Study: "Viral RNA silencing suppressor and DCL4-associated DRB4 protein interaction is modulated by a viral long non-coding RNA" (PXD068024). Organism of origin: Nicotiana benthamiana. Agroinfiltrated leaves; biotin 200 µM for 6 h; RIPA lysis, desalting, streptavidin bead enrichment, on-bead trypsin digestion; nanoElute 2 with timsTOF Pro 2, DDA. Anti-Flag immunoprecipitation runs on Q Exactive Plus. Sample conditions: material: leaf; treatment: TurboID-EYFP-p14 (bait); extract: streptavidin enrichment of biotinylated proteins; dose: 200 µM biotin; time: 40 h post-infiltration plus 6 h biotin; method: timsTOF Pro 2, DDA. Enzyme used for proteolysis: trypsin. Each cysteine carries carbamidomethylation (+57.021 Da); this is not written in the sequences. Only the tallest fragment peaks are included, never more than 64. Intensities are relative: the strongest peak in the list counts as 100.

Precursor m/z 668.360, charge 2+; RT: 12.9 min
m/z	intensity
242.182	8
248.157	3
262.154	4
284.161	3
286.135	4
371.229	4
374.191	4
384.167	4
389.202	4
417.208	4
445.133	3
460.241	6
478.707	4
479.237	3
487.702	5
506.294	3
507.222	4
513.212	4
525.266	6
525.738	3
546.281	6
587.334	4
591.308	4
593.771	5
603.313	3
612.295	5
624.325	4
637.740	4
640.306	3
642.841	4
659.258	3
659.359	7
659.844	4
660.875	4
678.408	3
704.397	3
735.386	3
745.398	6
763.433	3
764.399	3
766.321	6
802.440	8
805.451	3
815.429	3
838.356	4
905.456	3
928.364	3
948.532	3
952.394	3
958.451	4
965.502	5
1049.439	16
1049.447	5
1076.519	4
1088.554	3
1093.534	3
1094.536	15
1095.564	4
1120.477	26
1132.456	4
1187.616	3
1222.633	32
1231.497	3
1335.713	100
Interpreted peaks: 242.182 (b2), 248.157 (y2), 371.229 (b3), 460.241 (y4), 591.308 (b5), 603.313 (y11-NH3^2+), 659.359 (parent-H2O^2+), 659.844 (parent-NH3^2+), 704.397 (b6), 745.398 (y7), 802.440 (y8), 805.451 (b7), 965.502 (y9), 1076.519 (y10-H2O), 1088.554 (b10), 1094.536 (y10), 1222.633 (y11), 1335.713 (parent)
Assignment: IKEYGITAPDTK (99%)
Chemical formula: C60H98N14O20; Cleavages seen: 9 of 11; Measured neutral mass: 1334.705 Da; Order not fixed by the main ion series: P9-D10, T11-K12